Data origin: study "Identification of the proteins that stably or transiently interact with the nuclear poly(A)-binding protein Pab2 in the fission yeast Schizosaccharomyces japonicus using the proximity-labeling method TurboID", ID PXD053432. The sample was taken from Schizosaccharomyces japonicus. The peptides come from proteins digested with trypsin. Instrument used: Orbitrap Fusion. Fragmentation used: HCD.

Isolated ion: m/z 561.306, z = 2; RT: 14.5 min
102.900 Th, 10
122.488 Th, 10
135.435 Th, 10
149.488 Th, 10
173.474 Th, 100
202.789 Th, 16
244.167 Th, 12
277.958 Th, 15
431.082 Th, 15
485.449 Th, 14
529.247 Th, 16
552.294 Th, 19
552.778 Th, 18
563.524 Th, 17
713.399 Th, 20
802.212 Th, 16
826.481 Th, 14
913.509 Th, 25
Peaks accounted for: y2 = 244.167, prec-H2O++ = 552.294, y7 = 713.399, y8 = 826.481, y9 = 913.509
Leading candidate: HASLVGQANPK, probability 90%
Modified residues: none
Chemical formula: C48H80N16O15
Intensity explained: 25%
Cleavages seen: 4 of 10
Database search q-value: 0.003
Protein match: Nucleolar protein 58 (nop58, B6JWG8)
Organism: Schizosaccharomyces japonicus
Measured neutral mass: 1120.597 Da
Residues the ladder does not order: H1-A2, V5-N9, P10-K11